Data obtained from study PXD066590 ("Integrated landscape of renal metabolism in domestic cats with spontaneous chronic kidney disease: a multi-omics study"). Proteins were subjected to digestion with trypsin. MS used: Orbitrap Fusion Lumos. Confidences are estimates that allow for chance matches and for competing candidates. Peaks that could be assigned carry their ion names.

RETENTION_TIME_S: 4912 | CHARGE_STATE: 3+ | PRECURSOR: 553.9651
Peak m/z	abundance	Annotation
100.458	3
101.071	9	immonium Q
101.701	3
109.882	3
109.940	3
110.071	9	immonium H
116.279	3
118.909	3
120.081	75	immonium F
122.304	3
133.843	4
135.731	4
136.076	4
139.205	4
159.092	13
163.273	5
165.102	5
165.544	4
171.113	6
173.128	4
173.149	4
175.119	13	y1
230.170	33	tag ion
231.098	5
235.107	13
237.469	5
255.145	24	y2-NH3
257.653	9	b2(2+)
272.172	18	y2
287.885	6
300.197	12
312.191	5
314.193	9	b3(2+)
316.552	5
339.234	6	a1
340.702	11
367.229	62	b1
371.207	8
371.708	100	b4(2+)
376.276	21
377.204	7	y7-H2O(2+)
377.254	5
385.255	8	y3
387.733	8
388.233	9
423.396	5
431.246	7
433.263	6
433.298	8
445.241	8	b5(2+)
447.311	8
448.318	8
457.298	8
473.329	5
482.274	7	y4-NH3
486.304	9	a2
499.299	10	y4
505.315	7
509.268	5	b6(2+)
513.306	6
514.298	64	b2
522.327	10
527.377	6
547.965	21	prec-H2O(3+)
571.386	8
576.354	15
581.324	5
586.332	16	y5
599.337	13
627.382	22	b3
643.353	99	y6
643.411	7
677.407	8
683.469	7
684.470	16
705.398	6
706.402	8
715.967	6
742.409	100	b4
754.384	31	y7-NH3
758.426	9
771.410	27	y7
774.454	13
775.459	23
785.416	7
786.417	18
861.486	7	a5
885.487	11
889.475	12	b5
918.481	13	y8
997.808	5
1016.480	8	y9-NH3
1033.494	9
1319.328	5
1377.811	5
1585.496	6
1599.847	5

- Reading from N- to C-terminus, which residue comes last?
  R (arginine).

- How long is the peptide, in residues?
  It has 12 residues.

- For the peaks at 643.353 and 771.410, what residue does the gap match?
  The two peaks differ by 128.057; this matches glutamine (Q), residue mass 128.059.

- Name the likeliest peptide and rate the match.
  [TMT6plex]-HFLDFQGSNIPR, 0.99

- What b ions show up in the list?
  b1, b2, b3, b4, b5 and b6.

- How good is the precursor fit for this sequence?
  The m/z calculates to 553.9650, so the error is +0.2 ppm.

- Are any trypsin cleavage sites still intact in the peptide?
  No.

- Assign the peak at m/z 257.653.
  It is b2(2+) at m/z 257.653: the first 2 residues (HF), charge 2+.